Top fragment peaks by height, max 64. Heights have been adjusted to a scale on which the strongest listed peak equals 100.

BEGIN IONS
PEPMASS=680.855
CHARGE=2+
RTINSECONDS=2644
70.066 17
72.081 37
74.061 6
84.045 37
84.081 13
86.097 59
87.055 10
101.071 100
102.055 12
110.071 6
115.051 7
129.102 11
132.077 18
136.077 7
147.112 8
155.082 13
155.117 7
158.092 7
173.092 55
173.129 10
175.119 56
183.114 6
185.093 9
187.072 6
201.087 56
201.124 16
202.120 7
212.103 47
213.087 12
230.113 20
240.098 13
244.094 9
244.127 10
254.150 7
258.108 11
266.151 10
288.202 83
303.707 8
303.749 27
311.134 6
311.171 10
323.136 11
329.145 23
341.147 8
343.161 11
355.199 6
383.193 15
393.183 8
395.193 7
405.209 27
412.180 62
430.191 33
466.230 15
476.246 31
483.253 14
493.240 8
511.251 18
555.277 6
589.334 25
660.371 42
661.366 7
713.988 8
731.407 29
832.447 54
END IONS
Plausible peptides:
#1 AEQTVTAALATER (99%)
Elemental formula: C56H97N17O22
Cleavages seen: 10 of 12
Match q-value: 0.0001
Protein match: GntR family (MngR) (FTRO_0060680, A0A3F3H4G2)
Residues: 174-186
Protein's organism: Fructobacillus tropaeoli
Neutral mass: 1359.695 Da
Assignments:
72.081: V immonium
74.061: T immonium
84.045: E-H2O immonium
86.097: L/I immonium
101.071: Q immonium
102.055: E immonium
158.092: y1-NH3
173.092: a2
173.129: int. TV-CO
175.119: y1
183.114: int. TV-H2O
201.087: b2
201.124: int. TV
202.120: int. QT-CO
212.103: int. QT-H2O
230.113: int. QT
240.098: int. EQ-H2O
244.127: int. TAA
258.108: int. EQ
311.134: b3-H2O
329.145: b3
405.209: y3
412.180: b4-H2O
430.191: b4
476.246: y4
511.251: b5-H2O
589.334: y5
660.371: y6
731.407: y7
832.447: y8

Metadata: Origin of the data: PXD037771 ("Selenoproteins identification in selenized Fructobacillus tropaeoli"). Biological source: Fructobacillus tropaeoli. Recorded for this sample: strain: CRL 2034; material: cell-free extract; medium: MRSf; time: 24 h growth; extract: size-exclusion chromatography selenium peak fraction, trypsin digest. Enzyme: trypsin. Precursors were fragmented using HCD; instrument: Q Exactive HF.